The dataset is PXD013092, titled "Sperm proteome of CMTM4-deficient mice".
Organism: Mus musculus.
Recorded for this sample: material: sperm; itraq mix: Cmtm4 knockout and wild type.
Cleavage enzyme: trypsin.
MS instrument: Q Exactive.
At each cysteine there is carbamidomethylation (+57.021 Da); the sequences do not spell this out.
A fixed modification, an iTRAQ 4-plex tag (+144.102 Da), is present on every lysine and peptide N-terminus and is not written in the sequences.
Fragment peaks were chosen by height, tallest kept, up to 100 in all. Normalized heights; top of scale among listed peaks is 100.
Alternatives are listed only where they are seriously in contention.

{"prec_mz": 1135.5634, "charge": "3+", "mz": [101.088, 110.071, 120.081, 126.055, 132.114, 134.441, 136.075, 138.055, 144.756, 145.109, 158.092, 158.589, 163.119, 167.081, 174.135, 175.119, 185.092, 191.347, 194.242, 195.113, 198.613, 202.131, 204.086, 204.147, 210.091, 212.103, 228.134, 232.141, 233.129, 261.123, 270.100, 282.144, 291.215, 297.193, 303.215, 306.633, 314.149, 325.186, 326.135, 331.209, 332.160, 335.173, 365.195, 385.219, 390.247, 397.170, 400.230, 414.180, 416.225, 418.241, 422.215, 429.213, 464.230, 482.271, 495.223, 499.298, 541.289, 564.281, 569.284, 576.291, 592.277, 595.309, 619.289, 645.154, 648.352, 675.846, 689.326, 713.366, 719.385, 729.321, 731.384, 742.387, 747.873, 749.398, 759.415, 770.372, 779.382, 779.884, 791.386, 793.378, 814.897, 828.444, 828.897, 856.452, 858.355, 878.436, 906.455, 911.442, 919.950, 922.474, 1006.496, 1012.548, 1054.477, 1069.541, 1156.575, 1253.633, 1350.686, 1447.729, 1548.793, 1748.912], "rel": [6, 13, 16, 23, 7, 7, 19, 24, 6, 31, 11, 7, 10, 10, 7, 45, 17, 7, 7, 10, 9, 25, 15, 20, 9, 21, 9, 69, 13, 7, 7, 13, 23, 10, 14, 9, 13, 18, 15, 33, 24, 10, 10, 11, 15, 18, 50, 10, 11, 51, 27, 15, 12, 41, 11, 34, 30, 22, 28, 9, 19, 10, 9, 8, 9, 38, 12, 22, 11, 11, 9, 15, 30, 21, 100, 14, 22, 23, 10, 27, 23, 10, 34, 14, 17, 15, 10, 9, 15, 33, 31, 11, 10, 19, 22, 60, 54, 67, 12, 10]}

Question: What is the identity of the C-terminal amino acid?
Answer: Arginine, R.

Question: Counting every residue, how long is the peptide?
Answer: Length: 29 residues.

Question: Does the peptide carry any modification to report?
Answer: None.

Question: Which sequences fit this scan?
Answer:
  SVSPFGHRPGMQCAVTTPPPSFYPYPNLR | 99%

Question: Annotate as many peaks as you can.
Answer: [(110.071, "Imm-H"), (120.081, "Imm-F"), (136.075, "Imm-Y"), (145.109, "cleaved tag"), (158.092, "y1-NH3"), (167.081, "int(SP-H2O)"), (175.119, "y1"), (185.092, "int(SP)"), (195.113, "int(PP)"), (204.147, "a1"), (212.103, "int(PN)"), (228.134, "int(NL)"), (232.141, "b1"), (233.129, "int(YP-CO)"), (261.123, "int(YP)"), (282.144, "int(PPS)"), (303.215, "a2"), (314.149, "int(SPF-H2O)"), (325.186, "int(PNL)"), (331.209, "b2"), (332.160, "int(SPF)"), (385.219, "y3-NH3"), (390.247, "a3"), (400.230, "b3-H2O"), (414.180, "int(PGMQ)"), (418.241, "b3"), (429.213, "int(PPSF)"), (482.271, "y4-NH3"), (495.223, "int(PSFY)"), (499.298, "y4"), (592.277, "int(PPSFY)"), (595.309, "int(PFGHR)"), (675.846, "y11++"), (689.326, "int(PPPSFY)"), (713.366, "b12++"), (719.385, "b6"), (742.387, "y6-NH3"), (759.415, "y6"), (793.378, "b13++"), (828.444, "a7"), (828.897, "b14++"), (856.452, "b7"), (878.436, "b15++"), (919.950, "b16-H2O++"), (922.474, "y7"), (1012.548, "b8"), (1069.541, "y8"), (1156.575, "y9"), (1253.633, "y10"), (1350.686, "y11"), (1447.729, "y12"), (1548.793, "y13"), (1748.912, "y15")]

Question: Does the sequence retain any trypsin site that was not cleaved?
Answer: None.

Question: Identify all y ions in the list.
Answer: y1, y4, y6, y7, y8, y9, y10, y11, y12, y13 and y15.